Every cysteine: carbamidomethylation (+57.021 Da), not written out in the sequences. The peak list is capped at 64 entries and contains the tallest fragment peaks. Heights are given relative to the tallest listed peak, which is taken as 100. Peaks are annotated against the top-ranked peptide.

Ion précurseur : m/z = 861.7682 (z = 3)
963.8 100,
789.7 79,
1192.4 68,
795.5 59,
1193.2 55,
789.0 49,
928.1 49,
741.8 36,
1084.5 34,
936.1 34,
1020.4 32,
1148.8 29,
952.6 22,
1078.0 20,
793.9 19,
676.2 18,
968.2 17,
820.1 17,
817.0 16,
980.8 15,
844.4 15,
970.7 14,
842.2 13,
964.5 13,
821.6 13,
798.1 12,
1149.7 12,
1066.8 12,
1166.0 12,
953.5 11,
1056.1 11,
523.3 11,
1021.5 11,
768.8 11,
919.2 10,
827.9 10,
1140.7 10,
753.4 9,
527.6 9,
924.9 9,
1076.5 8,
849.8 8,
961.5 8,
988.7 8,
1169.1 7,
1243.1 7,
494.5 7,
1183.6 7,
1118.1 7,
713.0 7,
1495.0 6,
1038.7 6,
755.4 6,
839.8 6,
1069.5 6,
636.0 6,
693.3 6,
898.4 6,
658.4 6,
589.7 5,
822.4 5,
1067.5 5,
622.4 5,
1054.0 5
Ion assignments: y4 494.5, y7 753.4, y13++ 713.0, y14++ 741.8, y15++ 798.1, y17++ 928.1, y18++ 963.8, y19++ 1020.4, y22++ 1148.8, y23++ 1192.4, y23+++ 795.5, y24++ 1243.1, b7 658.4, b16++ 793.9, y17-H2O++ 919.2, a10 961.5, y21++ or b11-H2O 1084.5
Shortlist:
- VTSEGALAEMLGADLQMLSGDPHLK (prob. 99%)
Modified residues: none; Elemental formula: C110H183N29O38S2; Precursor mass error: +4.2 ppm; Backbone bonds with an ion: 12 of 24; Protein match: Retinol-binding protein 3 (Rbp3, G3V8Q4); Taxon: Rattus norvegicus; Order not shown by the fragments: E4-A6, E9-M10, A13-Q16, M17-L18, S19-D21, P22-K25

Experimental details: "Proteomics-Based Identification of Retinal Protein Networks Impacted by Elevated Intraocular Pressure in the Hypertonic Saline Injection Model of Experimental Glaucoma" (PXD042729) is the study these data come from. Origin (species): Rattus norvegicus. Retinal protein extraction, reduction, alkylation and trypsin digestion; nanoLC on a 15 cm EASY-Spray PepMap C18 column with a 2 h gradient; data-dependent CID MS/MS on an LTQ Orbitrap Velos Pro; two technical repeats per sample. Experimental condition: strain: Brown Norway; material: retina. The digest was prepared with trypsin. Instrument for these spectra: LTQ Orbitrap Velos. Low-resolution MS/MS; allow 0.5 m/z on fragment masses.